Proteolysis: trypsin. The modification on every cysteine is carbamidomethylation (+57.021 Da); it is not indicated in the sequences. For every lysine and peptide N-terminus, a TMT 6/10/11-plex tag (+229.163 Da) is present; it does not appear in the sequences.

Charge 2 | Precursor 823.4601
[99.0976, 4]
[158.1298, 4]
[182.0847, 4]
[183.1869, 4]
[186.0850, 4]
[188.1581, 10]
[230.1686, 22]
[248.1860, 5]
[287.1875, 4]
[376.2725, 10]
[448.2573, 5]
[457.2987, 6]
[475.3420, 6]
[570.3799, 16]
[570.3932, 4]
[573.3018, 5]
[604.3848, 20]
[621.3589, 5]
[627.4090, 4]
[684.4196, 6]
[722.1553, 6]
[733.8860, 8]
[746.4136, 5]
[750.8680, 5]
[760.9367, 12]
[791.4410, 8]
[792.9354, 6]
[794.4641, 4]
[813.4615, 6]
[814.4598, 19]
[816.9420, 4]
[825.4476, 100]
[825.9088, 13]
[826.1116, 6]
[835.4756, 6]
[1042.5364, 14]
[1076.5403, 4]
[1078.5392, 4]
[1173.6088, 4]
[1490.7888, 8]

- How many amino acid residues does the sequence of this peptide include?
  13 amino acid residues.

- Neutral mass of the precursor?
  From (m/z − 1.00728) × 2 we get 1644.906 Da.

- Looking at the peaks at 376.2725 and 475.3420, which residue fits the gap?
  Gap 99.0695: valine (V), residue mass 99.0684.

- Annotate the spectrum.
  230.1686,intact tag
287.1875,b(1)
376.2725,y(1)
457.2987,b(3)
475.3420,y(2)
570.3799,b(4)
604.3848,y(3)
627.4090,b(5)
684.4196,b(6)
813.4615,b(7)
814.4598,precursor-H2O²⁺
1042.5364,b(10)
1076.5403,y(9)

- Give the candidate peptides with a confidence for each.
  GGILGGEGGDEVK (almost certain)

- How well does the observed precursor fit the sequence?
  Calculated m/z: 823.4617; error: -1.9 ppm.

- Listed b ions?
  b1, b3, b4, b5, b6, b7 and b10.